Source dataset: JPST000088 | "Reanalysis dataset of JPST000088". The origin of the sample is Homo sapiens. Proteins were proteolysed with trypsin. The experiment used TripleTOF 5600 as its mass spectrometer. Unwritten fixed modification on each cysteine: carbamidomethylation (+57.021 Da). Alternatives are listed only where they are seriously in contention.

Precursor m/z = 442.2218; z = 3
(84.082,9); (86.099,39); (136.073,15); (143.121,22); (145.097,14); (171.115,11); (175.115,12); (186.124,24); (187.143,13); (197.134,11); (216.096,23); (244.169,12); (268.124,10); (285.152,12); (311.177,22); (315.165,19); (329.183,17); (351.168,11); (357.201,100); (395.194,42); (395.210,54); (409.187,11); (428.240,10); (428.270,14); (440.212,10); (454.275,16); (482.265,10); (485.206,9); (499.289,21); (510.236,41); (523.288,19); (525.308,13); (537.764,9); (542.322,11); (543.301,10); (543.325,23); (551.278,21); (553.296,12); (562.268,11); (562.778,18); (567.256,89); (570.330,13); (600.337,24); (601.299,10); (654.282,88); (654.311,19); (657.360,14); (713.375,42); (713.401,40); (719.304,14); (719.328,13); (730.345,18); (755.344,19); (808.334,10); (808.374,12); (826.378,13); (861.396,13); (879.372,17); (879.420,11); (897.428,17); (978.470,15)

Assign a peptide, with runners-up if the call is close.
{"LTNVAATSGDGYR": "99%"}

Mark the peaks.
{"y_5": 567.26, "y_6": 654.28, "y_3": 395.21, "y_4": 510.24, "imm L/I": 86.10, "b_3-H2O": 311.18, "b_5": 499.29, "y_7": 755.34, "y_9": 897.43, "b_3": 329.18, "y_10-H2O": 978.47, "imm Y": 136.07, "y_8": 826.38, "a_2": 187.14, "b_6": 570.33, "b_6-NH3": 553.30, "y_8-H2O": 808.37, "b_2-H2O": 197.13, "y_9-H2O": 879.42, "y_9-H2O++": 440.21, "b_5-NH3": 482.27}

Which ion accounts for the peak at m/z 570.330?
The signal at m/z 570.330 corresponds to b_6, namely the first 6 residues (LTNVAA), charge 1+.